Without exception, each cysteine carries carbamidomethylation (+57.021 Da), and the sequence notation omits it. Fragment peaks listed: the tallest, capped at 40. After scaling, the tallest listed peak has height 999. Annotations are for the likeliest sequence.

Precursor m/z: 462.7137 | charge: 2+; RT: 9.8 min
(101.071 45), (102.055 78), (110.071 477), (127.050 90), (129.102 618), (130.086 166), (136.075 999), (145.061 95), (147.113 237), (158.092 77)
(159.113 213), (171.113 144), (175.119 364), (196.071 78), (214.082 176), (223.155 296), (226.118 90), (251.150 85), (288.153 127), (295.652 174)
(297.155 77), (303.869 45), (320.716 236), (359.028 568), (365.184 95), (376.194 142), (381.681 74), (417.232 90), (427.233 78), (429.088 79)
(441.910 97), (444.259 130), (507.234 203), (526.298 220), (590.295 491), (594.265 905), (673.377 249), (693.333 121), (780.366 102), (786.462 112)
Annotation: 594.265 -> y6, 175.119 -> y1, 507.234 -> y5, 214.082 -> b3-H2O, 376.194 -> y4, 693.333 -> y7, 780.366 -> y8, 145.061 -> b2, 127.050 -> b2-H2O, 158.092 -> y1-NH3, 381.681 -> y8-H2O(2+)
Peptide call: GSSVSMSGGR
Assignment confidence: very strong
Formula: C34H61N13O15S
Calculated monoisotopic mass: 923.4131 Da
Backbone bonds with an ion: 6 of 9
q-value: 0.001
Protein: E3 ubiquitin-protein ligase TRIM63 (TRIM63, Q969Q1)

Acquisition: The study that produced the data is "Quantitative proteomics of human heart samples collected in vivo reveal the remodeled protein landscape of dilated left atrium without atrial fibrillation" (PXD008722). organism=Homo sapiens. Conditions of this sample: material: right atrium biopsy; clinical group: mitral valve regurgitation; fraction: 1. Digest: trypsin. MS2 spectra: HCD, acquired on Q Exactive.